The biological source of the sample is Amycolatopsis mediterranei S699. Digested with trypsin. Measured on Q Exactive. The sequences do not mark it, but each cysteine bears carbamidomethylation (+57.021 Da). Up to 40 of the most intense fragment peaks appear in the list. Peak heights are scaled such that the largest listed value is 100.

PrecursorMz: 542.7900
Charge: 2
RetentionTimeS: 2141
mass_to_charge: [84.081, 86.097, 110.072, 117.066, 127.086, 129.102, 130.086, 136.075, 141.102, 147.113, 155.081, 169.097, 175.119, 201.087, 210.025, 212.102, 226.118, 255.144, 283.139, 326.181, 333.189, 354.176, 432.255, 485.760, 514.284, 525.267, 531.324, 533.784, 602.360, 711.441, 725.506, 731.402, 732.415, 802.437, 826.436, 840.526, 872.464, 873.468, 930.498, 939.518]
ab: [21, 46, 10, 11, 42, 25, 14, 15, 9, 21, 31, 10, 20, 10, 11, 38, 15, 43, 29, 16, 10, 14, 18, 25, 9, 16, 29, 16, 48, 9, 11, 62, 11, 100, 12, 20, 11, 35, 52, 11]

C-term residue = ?
R = arginine.

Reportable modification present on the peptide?
No, none to report.

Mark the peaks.
y1 at 175.119; y3 at 333.189; y4 at 432.255; y5 at 531.324; y6 at 602.360; y7 at 731.402; y8 at 802.437; y10 at 930.498; y11^2 at 514.284; b2 at 155.081; b3 at 212.102; b4 at 283.139; b5 at 354.176; a2 at 127.086; a4 at 255.144; a5 at 326.181; parent-H2O^2 at 533.784; AE internal at 201.087; PGA internal at 226.118

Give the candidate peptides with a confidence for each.
  GPGAAEAVVTGR [99%]

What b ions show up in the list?
b2, b3, b4 and b5.